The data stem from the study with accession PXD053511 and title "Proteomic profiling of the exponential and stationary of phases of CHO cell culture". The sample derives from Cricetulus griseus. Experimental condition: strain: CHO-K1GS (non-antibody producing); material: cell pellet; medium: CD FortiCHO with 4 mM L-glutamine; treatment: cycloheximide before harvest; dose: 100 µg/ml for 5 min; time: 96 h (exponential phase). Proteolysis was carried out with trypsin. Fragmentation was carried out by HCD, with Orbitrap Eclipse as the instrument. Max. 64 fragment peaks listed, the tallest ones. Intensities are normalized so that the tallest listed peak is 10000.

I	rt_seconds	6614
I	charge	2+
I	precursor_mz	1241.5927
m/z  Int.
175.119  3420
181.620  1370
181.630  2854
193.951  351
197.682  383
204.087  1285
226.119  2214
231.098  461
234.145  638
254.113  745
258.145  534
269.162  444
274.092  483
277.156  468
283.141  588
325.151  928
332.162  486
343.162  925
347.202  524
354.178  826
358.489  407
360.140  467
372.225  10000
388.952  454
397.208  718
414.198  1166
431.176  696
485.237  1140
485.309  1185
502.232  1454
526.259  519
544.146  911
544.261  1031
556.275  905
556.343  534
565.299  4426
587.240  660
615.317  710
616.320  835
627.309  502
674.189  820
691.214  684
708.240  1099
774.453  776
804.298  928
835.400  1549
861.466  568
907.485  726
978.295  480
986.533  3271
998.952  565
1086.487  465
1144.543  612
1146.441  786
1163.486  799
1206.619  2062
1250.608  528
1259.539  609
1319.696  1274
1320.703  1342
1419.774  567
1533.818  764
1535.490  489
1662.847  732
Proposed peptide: GC[Carbamidomethyl]DNNFIENVLGYPDFAAIPQK (0.90)
Mass error: +3.0 ppm
Share of listed intensity explained: 42%
Cleavages seen: 8 of 21
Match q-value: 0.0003
Residues the ladder does not order: G1-F6, I7-V10, G12-Y13, P14-D15, F16-A17, P20-K22
Identified fragments: y3 (372.225); y9 (986.533); y11 (1206.619); internal-PDFAA (502.232); y12+i (1320.703); y12 (1319.696); y4 (485.309); b6 (708.240); internal-ENV-H2O (325.151); b7-NH3 (804.298); internal-ENV (343.162); b5-NH3 (544.146); b10 (1163.486); y7 (774.453); internal-PDFAAI (615.317); b6-NH3 (691.214); b11-NH3 (1259.539); y2-NH3 (258.145); y5 (556.343)